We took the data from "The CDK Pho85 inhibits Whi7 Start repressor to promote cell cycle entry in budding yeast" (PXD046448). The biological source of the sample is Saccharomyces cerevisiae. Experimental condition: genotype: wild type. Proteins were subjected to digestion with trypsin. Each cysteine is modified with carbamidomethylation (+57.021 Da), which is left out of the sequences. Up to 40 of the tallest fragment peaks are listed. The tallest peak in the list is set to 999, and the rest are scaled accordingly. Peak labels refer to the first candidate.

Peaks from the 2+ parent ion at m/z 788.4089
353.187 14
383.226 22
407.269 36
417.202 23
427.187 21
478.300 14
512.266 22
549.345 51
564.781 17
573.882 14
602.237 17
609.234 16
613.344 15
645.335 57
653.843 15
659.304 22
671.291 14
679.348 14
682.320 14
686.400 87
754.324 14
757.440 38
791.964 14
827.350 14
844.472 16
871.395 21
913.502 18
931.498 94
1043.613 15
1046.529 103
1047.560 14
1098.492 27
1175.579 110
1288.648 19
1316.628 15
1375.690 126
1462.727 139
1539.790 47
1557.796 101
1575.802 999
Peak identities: y3 +FLK 407.269 | y4 +A 478.300 | y5 +A 549.345 | y6 +H 686.400 | y7 +A 757.440 | y8 +S 844.472 | y9 +S 931.498 | y10 +D 1046.529 | y11 +E 1175.579 | y12 +L 1288.648 | y13 +S 1375.690 | y14 +S 1462.727 | b11 1098.492 | b13 +AF 1316.628 | y9-H2O 913.502 | y13-H2O++ 679.348 | b4-H2O 383.226 | b5-H2O 512.266 | parent 1575.802 | internal-SSLE 417.202
Plausible peptides: {"LSSLEDSSAHAAFLK": 0.99}
Modified residues: none
Formula: C69H110N18O24
Error: +5.8 ppm
Share of listed intensity explained: 81%
Backbone bonds with an ion: 13 of 14
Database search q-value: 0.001
Source protein: Protein SRL3 (SRL3, P36167)
Location: 180-194
Species: Saccharomyces cerevisiae
Termini: one end was not made by the enzyme